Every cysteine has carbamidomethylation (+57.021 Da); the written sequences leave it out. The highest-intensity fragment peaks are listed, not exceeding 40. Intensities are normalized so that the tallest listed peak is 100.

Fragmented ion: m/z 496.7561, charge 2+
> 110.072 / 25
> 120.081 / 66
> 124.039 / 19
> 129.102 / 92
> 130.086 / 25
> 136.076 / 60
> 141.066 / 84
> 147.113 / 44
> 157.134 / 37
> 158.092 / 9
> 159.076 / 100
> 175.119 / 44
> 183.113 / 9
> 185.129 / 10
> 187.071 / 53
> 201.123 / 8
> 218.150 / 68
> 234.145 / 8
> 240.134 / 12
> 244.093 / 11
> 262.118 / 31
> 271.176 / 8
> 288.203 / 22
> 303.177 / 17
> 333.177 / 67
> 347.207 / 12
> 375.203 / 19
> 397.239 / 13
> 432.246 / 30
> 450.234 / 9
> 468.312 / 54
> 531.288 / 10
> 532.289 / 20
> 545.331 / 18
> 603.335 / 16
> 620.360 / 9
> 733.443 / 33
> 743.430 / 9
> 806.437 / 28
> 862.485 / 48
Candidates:
1. GEGGFLVN(deam)AK (almost certain, 99%)
Modifications: deamidation on N8 | Calculated mass: 991.4975 Da | Explained intensity: 53% | Precursor neutral mass: 991.498 Da
Marked peaks: 159.076 -> a2 | 129.102 -> y1-H2O | 218.150 -> y2 | 333.177 -> y3 | 120.081 -> immonium F | 187.071 -> b2 | 147.113 -> y1 | 262.118 -> internal GGF | 432.246 -> y4 | 806.437 -> y8 | 130.086 -> y1-NH3 | 375.203 -> internal GGFL | 545.331 -> y5 | 244.093 -> b3 | 201.123 -> y2-NH3

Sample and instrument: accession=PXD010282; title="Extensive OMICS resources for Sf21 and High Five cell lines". Species in the dataset: Spodoptera frugiperda and Trichoplusia ni. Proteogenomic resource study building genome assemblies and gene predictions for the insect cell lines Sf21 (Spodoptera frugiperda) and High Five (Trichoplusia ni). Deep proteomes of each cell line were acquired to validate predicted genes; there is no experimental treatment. Conditions of this sample: strain: Sf21; material: cells; extract: tryptic peptides, high pH reversed-phase prefractionated; method: MaxQuant Andromeda peak list, HCD FTMS. Enzyme used for proteolysis: trypsin. Fragment m/z values are singly charged equivalents where a charge could be assigned, and as recorded otherwise.